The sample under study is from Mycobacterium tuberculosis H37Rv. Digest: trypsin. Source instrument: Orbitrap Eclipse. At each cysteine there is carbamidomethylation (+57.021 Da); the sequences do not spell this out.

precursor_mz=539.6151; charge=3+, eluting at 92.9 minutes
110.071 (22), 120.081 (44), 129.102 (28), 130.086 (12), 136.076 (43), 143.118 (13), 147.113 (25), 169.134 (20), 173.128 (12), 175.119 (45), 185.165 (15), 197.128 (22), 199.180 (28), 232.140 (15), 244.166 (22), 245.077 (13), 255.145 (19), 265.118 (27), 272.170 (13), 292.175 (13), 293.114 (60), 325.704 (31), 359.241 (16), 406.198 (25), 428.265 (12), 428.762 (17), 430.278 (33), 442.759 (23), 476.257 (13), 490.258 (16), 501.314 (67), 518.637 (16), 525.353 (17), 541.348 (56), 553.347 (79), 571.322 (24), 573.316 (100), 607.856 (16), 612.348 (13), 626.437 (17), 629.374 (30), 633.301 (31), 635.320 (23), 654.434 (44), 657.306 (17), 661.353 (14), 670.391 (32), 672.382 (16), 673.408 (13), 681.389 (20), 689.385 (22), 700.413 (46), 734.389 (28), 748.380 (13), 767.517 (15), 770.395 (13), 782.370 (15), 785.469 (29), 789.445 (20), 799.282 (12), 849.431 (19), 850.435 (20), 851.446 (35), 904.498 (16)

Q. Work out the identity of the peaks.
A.
mz,ion
175.119,y1
359.241,y3
430.278,y4
501.314,y5
629.374,y6
700.413,y7
657.306,b6
770.395,b7
612.348,y6-NH3
143.118,a2

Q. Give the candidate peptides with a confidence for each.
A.
1) LGIDEELM[Oxidation]AQAAAIR | 99%
Probably co-isolated: YELVPGFPR/2 at m/z 539.29, with y2 272.170, b2 293.114, b3 406.198, y5 573.316, y6 672.382, y7 785.469